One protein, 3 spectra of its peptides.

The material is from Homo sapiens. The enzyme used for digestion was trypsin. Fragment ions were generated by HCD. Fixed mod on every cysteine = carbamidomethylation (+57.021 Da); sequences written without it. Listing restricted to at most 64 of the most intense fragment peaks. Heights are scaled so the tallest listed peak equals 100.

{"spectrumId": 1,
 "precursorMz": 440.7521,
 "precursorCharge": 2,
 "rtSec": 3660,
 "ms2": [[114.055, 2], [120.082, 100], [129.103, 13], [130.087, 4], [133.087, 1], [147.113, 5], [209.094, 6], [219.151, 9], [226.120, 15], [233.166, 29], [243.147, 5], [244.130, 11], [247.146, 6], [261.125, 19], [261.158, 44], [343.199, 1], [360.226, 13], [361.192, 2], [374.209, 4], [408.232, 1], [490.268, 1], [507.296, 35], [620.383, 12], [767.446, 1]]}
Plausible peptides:
1. [Acetyl]-AFLFVNK (prob. 0.99)
Matched peaks: b_1 (114.055) | immonium F (120.082) | y_1-H2O (129.103) | y_1-NH3 (130.087) | y_1 (147.113) | internal FV-CO (219.151) | y_2-H2O (243.147) | y_2-NH3 (244.130) | internal FV (247.146) | b_2 (261.125) | y_2 (261.158) | y_3-NH3 (343.199) | y_3 (360.226) | b_3 (374.209) | internal FLF (408.232) | y_4-NH3 (490.268) | y_4 (507.296) | y_5 (620.383) | y_6 (767.446)

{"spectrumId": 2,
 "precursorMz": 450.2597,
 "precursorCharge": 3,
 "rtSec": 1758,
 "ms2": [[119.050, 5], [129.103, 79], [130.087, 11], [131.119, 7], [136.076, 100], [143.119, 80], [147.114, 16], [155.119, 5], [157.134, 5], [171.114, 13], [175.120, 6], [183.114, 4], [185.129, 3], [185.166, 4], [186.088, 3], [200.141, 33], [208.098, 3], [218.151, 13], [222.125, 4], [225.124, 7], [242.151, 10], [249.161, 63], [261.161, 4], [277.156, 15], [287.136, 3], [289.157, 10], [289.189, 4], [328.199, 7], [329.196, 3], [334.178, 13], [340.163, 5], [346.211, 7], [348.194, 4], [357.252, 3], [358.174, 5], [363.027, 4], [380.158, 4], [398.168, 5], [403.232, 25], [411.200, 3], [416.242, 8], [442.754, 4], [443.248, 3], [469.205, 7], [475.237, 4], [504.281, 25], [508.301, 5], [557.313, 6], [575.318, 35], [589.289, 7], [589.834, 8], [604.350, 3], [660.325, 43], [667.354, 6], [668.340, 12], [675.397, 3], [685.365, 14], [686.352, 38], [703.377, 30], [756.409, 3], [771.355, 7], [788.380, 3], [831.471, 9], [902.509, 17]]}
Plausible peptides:
1. GLYIAKQATGGAAK (prob. 0.99)
Matched peaks: y_1-H2O (129.103) | y_1-NH3 (130.087) | immonium Y (136.076) | a_2 (143.119) | y_1 (147.114) | internal IA-CO (157.134) | b_2 (171.114) | internal IA (185.129) | internal GGA (186.088) | y_2-H2O (200.141) | y_2 (218.151) | internal LY-CO (249.161) | internal LY (277.156) | internal ATGG (287.136) | y_3 (289.189) | y_4-H2O (328.199) | b_3 (334.178) | y_4 (346.211) | internal YIA (348.194) | internal QATG (358.174) | y_5 (403.232) | y_9++ (416.242) | y_10-H2O++ (442.754) | y_10-NH3++ (443.248) | y_6 (504.281) | y_11++ (508.301) | y_7 (575.318) | y_12++ (589.834) | y_8-H2O (685.365) | y_8-NH3 (686.352) | y_8 (703.377) | y_9 (831.471) | y_10 (902.509)

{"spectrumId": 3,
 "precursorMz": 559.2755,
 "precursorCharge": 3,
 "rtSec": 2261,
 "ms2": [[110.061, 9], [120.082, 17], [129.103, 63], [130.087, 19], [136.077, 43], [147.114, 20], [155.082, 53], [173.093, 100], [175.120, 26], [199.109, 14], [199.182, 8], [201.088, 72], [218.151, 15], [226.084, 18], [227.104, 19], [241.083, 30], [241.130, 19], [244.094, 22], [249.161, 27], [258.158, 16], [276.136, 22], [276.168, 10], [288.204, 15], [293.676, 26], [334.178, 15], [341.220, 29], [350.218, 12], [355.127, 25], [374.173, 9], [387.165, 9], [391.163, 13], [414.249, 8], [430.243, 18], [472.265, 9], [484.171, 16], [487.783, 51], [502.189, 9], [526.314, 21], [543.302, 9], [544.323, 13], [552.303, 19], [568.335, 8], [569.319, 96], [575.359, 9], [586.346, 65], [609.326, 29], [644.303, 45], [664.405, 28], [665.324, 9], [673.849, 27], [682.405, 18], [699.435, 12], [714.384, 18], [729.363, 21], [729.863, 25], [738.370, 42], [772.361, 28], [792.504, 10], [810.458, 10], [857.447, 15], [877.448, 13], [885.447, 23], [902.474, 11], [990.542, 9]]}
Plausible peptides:
1. AEEENEFQIPGRTR (prob. 0.99)
Matched peaks: immonium F (120.082) | internal PG (155.082) | a_2 (173.093) | y_1 (175.120) | b_2 (201.088) | internal EN-H2O (226.084) | internal EN (244.094) | y_2-H2O (258.158) | internal FQ (276.136) | y_2 (276.168) | y_5++ (293.676) | y_6++ (350.218) | internal NEF (391.163) | y_7++ (414.249) | y_4-NH3 (472.265) | y_8++ (487.783) | y_9-H2O++ (543.302) | y_9++ (552.303) | y_5-H2O (568.335) | y_5-NH3 (569.319) | y_5 (586.346) | y_10++ (609.326) | y_11++ (673.849) | y_6-NH3 (682.405) | y_6 (699.435) | y_12-H2O++ (729.363) | y_12-NH3++ (729.863) | y_12++ (738.370) | y_7-NH3 (810.458)

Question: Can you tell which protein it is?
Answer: Spartin (SPART, Q8N0X7).

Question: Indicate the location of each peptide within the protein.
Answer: AFLFVNK (23-29), AEEENEFQIPGRTR (342-355), GLYIAKQATGGAAK (476-489).

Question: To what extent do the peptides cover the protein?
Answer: 35/666 residues (5%).